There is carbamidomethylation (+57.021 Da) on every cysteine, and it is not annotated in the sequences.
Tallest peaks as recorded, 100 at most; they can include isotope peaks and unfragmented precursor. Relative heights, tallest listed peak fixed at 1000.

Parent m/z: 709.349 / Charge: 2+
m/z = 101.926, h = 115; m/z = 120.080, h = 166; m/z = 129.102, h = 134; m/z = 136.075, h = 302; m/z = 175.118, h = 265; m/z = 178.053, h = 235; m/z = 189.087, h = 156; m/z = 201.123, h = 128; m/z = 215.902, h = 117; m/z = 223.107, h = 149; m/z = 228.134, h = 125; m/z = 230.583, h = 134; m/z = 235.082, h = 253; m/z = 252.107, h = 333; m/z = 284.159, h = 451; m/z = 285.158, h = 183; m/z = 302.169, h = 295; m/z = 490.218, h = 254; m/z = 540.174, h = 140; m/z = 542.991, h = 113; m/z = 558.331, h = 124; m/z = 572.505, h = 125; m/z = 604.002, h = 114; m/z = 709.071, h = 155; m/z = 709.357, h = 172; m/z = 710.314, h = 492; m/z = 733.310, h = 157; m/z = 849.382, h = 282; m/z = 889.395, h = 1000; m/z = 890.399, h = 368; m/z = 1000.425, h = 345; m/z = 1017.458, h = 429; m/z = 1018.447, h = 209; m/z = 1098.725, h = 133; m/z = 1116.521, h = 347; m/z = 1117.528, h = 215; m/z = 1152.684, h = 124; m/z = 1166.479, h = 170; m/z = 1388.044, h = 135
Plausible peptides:
1) TSIVQGVQDAEDR (almost certain, 99%)
PTMs: none
Molecular formula: C57H96N18O24
Theoretical neutral mass: 1416.6845 Da
Backbone bonds with an ion: 7 of 12
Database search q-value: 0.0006
Measured neutral mass: 1416.683 Da
Labelled peaks: y1+ 175.118 | b2+ 189.087 | internal SI 201.123 | internal VQ 228.134 | b3-H2O+ 284.159 | b3+ 302.169 | y4+ 490.218 | y6+ 733.310 | y8+ 889.395 | y8+ M+1 890.399 | y9-NH3+ 1000.425 | y9+ 1017.458 | y10+ 1116.521 | y10+ M+1 1117.528

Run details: Sample conditions: organism: bacterioplankton community (unclassified bacteria); material: seawater, 0.2-3 µm filter fraction (free-living bacteria); setting: coastal North Sea, 1 m depth, spring phytoplankton bloom; time: sampling day 7; time of day: 9 pm (late); fraction: gel slice 20. Digestion enzyme: trypsin. Instrument and fragmentation method: Q Exactive, HCD.